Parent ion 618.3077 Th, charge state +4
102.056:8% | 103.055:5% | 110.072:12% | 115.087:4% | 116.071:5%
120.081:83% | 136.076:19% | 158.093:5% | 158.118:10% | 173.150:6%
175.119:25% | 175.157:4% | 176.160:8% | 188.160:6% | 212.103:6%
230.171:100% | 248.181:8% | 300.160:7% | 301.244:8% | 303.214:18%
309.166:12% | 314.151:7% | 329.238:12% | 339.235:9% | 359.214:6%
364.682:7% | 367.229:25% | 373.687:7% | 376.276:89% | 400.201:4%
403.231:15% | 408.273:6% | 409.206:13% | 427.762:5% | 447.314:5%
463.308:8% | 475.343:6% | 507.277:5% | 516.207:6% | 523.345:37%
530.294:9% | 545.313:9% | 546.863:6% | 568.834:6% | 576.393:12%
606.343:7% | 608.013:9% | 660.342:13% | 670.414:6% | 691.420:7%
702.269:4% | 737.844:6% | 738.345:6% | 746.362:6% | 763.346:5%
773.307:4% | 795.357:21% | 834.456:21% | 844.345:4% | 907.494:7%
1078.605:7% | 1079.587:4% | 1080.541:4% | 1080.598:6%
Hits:
1) (tmt)-HYSEAAADREDDPNFFK(tmt), 99%
Mods: a TMT 6/10/11-plex tag on the N-terminus and a TMT 6/10/11-plex tag on K17; Formula: C104[13C]8H162N26[15N]2O35; Theoretical neutral mass: 2469.1966 Da; Precursor mass error: +2.0 ppm; Matched intensity: 61%; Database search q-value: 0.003; Protein: Glutamate dehydrogenase 1, mitochondrial (Glud1, P26443); Protein's organism: Mus musculus; Order not shown by the fragments: A6-D11, P13-N14
Fragment annotation: 102.06 = Imm-E, 110.07 = Imm-H, 120.08 = Imm-F, 136.08 = Imm-Y, 212.10 = int PN, 230.17 = intact tag, 300.16 = b3-H2O 2+, 309.17 = b3 2+, 339.24 = a1, 364.68 = b4-H2O 2+, 367.23 = b1, 373.69 = b4 2+, 376.28 = y1, 400.20 = b5-H2O 2+, 409.21 = b5 2+, 516.21 = int DRED, 523.35 = y2, 530.29 = b2, 670.41 = y3, 737.84 = b11 2+, 738.35 = b11 2+ isotope, 746.36 = b4, 795.36 = b12 2+

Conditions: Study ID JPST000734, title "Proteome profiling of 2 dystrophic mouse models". Source species: Mus musculus. The digestion used trypsin. Setup: Q Exactive, HCD.